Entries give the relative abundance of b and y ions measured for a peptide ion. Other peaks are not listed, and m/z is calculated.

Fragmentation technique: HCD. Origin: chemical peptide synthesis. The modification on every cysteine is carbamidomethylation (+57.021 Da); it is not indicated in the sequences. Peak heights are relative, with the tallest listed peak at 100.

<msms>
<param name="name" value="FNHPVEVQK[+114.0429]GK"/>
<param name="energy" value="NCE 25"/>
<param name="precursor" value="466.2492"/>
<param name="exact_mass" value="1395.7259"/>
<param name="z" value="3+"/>
<productMz>147.1128 204.1343 262.1186 287.6690 298.1530 337.2032 362.6743 399.1775 412.2085 446.2722 476.2378 499.7851 568.3146 574.3307 595.2987 597.3067 625.3360 673.3992 724.3413 802.4418 823.4097 901.5101 951.4683 998.5629</productMz>
<y>3.0 28.0 4.0 9.0 3.0 14.0 25.0 25.0 18.0 84.0 6.0 13.0 15.0 79.0 23.0 11.0 17.0 32.0 100.0 11.0 29.0 3.0 7.0 6.0</y>
<ion>"y1" "y2" "b2" "y4++" "b5++" "y5++" "b6++" "b3" "b7++" "y3" "b8++" "y8++" "y9++" "y4" "b5" "b9++" "y10++" "y5" "b6" "y6" "b7" "y7" "b8" "y8"</ion>
</msms>

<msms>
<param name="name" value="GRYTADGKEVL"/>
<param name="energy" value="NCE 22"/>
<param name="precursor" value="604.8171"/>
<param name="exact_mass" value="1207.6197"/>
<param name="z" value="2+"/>
<productMz>132.1019 231.1703 360.2129 425.2143 478.2408 489.7356 539.2698 545.3293 549.2780 664.3049 721.3264 849.4213 978.4639</productMz>
<y>2.0 6.0 3.0 3.0 2.0 37.0 100.0 10.0 3.0 18.0 4.0 12.0 7.0</y>
<ion>"y1" "y2" "y3" "b8++" "b4" "b9++" "b10++" "y5" "b5" "b6" "b7" "b8" "b9"</ion>
</msms>

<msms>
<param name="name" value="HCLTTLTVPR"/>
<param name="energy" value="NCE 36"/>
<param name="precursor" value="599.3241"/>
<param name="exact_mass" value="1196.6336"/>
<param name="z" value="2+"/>
<productMz>175.1190 272.1717 298.0968 371.2401 411.1809 472.2878 512.2286 585.3719 613.2762 686.4196 726.3604 787.4672 827.4080 900.5513 1060.5819</productMz>
<y>10.0 25.0 82.0 7.0 8.0 16.0 2.0 15.0 2.0 23.0 2.0 59.0 2.0 95.0 100.0</y>
<ion>"y1" "y2" "b2" "y3" "b3" "y4" "b4" "y5" "b5" "y6" "b6" "y7" "b7" "y8" "y9"</ion>
</msms>

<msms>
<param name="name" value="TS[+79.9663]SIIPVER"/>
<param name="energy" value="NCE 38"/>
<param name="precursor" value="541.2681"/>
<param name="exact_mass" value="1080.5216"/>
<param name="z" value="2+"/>
<productMz>175.1190 250.6450 269.0533 304.1616 307.1870 403.2299 500.2827 613.3668 726.4509 813.4828</productMz>
<y>11.0 3.0 2.0 2.0 1.0 2.0 100.0 33.0 9.0 6.0</y>
<ion>"y1" "y4++" "b2" "y2" "y5++" "y3" "y4" "y5" "y6" "y7"</ion>
</msms>

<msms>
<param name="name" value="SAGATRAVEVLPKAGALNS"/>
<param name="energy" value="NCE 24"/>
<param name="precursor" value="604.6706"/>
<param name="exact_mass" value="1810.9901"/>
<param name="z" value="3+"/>
<productMz>106.0499 159.0764 216.0979 220.0928 287.1350 308.1641 333.1768 357.6983 379.2138 422.2196 435.7558 471.7538 528.2958 532.2725 544.2838 576.8222 615.3209 660.3675 676.3882 704.8990 714.3893 757.4203 763.4385 796.9596 798.9570 827.4678 843.4319 853.9810 862.9863 870.5043 942.5003 969.5728 1055.5844 1098.6154</productMz>
<y>15.1 25.8 5.4 30.1 4.3 2.1 2.1 5.4 28.0 36.5 6.5 70.9 24.7 2.1 2.1 2.1 3.2 2.1 2.1 2.1 9.7 100.0 5.4 17.2 2.1 38.7 33.3 18.3 1.1 7.5 55.9 3.2 43.0 2.1</y>
<ion>"y1" "b2" "b3" "y2" "b4" "b7++" "y3" "b8++" "y8++" "b9++" "y9++" "b10++" "b11++" "y6" "b6" "b12++" "b7" "y7" "b14++" "b15++" "b8" "y8" "y15++" "b17++" "y16++" "y17++" "b9" "b18++" "y18++" "y9" "b10" "y10" "b11" "y11"</ion>
</msms>

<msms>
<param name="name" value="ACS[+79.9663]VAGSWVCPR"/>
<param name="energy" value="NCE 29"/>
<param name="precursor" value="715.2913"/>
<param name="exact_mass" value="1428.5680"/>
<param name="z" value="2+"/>
<productMz>175.1190 232.0750 272.1717 399.0734 432.2024 466.7240 498.1418 531.2708 569.1790 717.3501 804.3821 861.4036 932.4407 1031.5092 1198.5074</productMz>
<y>6.0 23.0 19.0 6.0 35.0 3.0 2.0 21.0 3.0 28.0 18.0 87.0 100.0 13.0 8.0</y>
<ion>"y1" "b2" "y2" "b3" "y3" "y8++" "b4" "y4" "b5" "y5" "y6" "y7" "y8" "y9" "y10"</ion>
</msms>